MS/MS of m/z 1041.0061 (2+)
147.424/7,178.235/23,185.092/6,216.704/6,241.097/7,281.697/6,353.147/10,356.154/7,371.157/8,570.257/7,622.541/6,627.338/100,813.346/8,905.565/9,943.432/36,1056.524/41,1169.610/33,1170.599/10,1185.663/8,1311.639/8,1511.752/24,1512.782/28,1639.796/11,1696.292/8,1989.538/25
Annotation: 627.338 -> y5 | 943.432 -> y9 | 1056.524 -> y10 +L | 1169.610 -> y11 +I | 1511.752 -> y15 | 1639.796 -> y16 +Q | 371.157 -> b4 | 570.257 -> b6 +AQ | 813.346 -> b9 +GGE | 353.147 -> b4-H2O | 185.092 -> a2
Proposed peptide: DPSAAQGGEVILGGSDPAHFR - 0.90
Modifications: none
Molecular formula: C89H137N27O31
Error: +0.1 ppm
Matched intensity: 64%
Cleavages seen: 8 of 20
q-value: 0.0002
From protein: Lysosomal aspartic protease (LOC113500335, A0A7E5W890)
Location: 211-231
Protein's organism: Trichoplusia ni
Neutral mass: 2079.998 Da
Order not shown by the fragments: D1-A4, G7-E9, G13-D16, P17-R21

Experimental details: Species listed for the study: Spodoptera frugiperda and Trichoplusia ni. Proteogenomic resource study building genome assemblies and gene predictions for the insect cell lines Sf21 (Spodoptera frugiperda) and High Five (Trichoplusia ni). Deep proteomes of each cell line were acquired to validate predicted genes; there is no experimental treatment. Experimental condition: strain: High Five; material: cells; extract: tryptic peptides, high pH reversed-phase prefractionated; method: MaxQuant Andromeda peak list, HCD FTMS. Enzyme used for proteolysis: trypsin. Fragments with a clear isotope pattern were recalculated as singly charged ions.